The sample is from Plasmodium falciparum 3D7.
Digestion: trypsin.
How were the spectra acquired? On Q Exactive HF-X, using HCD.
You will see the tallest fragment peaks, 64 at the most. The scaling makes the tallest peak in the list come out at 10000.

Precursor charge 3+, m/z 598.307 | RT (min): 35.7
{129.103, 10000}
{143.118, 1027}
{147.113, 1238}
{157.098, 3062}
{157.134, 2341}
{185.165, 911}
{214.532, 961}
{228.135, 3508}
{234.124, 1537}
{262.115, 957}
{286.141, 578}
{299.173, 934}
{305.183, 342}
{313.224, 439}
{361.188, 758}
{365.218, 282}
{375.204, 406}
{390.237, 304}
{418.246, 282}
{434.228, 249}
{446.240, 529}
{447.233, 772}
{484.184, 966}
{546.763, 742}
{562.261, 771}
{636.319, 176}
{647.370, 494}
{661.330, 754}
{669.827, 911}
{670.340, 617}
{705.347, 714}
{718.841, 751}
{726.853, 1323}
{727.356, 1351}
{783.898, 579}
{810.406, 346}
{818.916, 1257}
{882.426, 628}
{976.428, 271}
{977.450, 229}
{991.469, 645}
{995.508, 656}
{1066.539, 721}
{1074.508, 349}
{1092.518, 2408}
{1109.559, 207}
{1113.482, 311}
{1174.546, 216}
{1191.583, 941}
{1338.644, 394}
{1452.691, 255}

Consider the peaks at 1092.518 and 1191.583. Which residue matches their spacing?
Measured gap 99.065 versus residue mass 99.068: a match to valine (V).

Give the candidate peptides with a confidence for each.
* GVAINFVTNDDKEKDK, very high

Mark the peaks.
m/z 147.113: y1
m/z 390.237: y3
m/z 647.370: y5
m/z 991.469: y8
m/z 1092.518: y9
m/z 546.763: y9(2+)
m/z 1191.583: y10
m/z 1338.644: y11
m/z 669.827: y11(2+)
m/z 1452.691: y12
m/z 726.853: y12(2+)
m/z 818.916: y14(2+)
m/z 157.098: b2
m/z 228.135: b3
m/z 1074.508: y9-18
m/z 1174.546: y10-17
m/z 661.330: y11-17(2+)
m/z 810.406: y14-17(2+)
m/z 129.103: a2
m/z 299.173: internal AIN
m/z 361.188: internal NFV
m/z 375.204: internal INF
m/z 446.240: internal AINF
m/z 727.356: y12(2+) 13C
Another precursor seems to contribute: KAISDVFEGTK [z=2] - y3 305.183, b3 313.224, y4 434.228, y8 882.426, y9 995.508, y10 1066.539